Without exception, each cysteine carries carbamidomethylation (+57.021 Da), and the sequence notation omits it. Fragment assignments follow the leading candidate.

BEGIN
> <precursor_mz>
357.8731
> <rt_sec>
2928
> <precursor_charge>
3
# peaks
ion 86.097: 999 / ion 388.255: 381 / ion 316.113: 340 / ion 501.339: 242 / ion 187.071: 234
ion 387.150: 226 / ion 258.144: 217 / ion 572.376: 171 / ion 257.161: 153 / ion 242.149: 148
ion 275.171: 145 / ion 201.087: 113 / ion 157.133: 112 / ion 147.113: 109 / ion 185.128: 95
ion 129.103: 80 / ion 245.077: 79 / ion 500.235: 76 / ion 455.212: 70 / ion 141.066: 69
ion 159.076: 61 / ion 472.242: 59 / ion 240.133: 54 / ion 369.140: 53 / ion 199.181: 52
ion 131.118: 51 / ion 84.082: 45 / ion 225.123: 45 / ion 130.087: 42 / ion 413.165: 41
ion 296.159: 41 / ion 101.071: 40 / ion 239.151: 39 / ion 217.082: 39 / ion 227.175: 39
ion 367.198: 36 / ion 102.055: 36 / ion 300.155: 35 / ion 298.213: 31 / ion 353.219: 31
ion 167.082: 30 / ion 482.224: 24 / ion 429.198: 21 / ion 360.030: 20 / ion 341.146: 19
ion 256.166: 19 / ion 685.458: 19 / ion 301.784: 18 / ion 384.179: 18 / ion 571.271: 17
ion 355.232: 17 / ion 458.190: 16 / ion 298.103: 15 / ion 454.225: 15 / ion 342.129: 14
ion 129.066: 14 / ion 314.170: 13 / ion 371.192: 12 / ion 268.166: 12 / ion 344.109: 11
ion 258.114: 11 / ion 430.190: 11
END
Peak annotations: 84.082 [imm(K-17)], 86.097 [imm(L/I)], 101.071 [imm(Q)], 102.055 [imm(E)], 129.103 [y1-18], 130.087 [y1-17], 147.113 [y1], 157.133 [int AL-28], 159.076 [a2], 185.128 [int AL], 187.071 [b2], 199.181 [int LL-28], 201.087 [int EA], 217.082 [int DE-28], 227.175 [int LL], 242.149 [int LQ], 245.077 [int DE], 256.166 [int ALA], 257.161 [y2-18], 258.144 [y2-17], 275.171 [y2], 296.159 [int EAL-18], 298.103 [b3-18], 298.213 [int LAL], 314.170 [int EAL], 316.113 [b3], 355.232 [int LLQ], 369.140 [b4-18], 387.150 [b4], 388.255 [y3], 429.198 [int DEAL], 472.242 [a5], 482.224 [b5-18], 500.235 [b5], 501.339 [y4], 571.271 [b6], 572.376 [y5], 685.458 [y6]
Best candidate: ADEALALLQK (0.99)
Elemental formula: C47H82N12O16; Calculated monoisotopic mass: 1070.5972 Da; Mass error: +0.3 ppm; Explained intensity: 87%; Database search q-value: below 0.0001; Organism: Sordaria macrospora; Measured neutral mass: 1070.597 Da; Order not fixed by the main ion series: A1-D2

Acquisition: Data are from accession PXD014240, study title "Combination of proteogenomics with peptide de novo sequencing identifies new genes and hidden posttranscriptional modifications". Taxon: Sordaria macrospora. Conditions of this sample: strain: R19027 (wild type); genotype: wild type; genome: PRJNA391581; material: mycelium; time: 7 days; medium: BMM liquid medium; method: trypsin digestion, pH 8. Protein digestion was performed with trypsin.